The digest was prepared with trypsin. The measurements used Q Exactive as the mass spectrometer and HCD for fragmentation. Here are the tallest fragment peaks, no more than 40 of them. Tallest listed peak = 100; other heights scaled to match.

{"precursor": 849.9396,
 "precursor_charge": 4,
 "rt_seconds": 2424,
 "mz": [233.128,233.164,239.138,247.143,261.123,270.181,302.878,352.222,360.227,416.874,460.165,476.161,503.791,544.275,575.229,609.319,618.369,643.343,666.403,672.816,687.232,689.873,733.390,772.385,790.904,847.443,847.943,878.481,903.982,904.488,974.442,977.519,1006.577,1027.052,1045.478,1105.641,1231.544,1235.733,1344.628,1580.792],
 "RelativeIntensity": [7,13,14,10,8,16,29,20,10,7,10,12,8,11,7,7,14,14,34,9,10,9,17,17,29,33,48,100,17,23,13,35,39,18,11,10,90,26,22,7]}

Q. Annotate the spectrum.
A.
| m/z | ion |
|---|---|
| 666.403 | y_6 |
| 878.481 | y_8 +PD |
| 1006.577 | y_9 +K |
| 503.791 | y_9^2 |
| 1105.641 | y_10 +V |
| 689.873 | y_13^2 +SDA |
| 733.390 | y_14^2 +S |
| 1580.792 | y_15 +D |
| 790.904 | y_15^2 |
| 847.443 | y_16^2 +I |
| 903.982 | y_17^2 +L |
| 977.519 | y_18^2 +F |
| 1027.052 | y_19^2 +V |
| 261.123 | b_2 +YP |
| 544.275 | b_5 +PSV |
| 643.343 | b_6 +V |
| 772.385 | b_7 +E |
| 974.442 | b_9 +SD |
| 1045.478 | b_10 +A |
| 1231.544 | b_12 +AD |
| 1344.628 | b_13 +I |
| 233.128 | a_2 |
| 247.143 | VF internal |
| 360.227 | IVF internal |
| 609.319 | PPSVVE internal |
| 847.943 | y_16^2 13C |
| 904.488 | y_17^2 13C |

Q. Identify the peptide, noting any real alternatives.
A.
  YPPSVVESDAADIVFLIDSSDAVKPDGIAHIR: fairly high
  PYPSVVESDAADIVFLIDSSDAVKPDGIAHIR: very low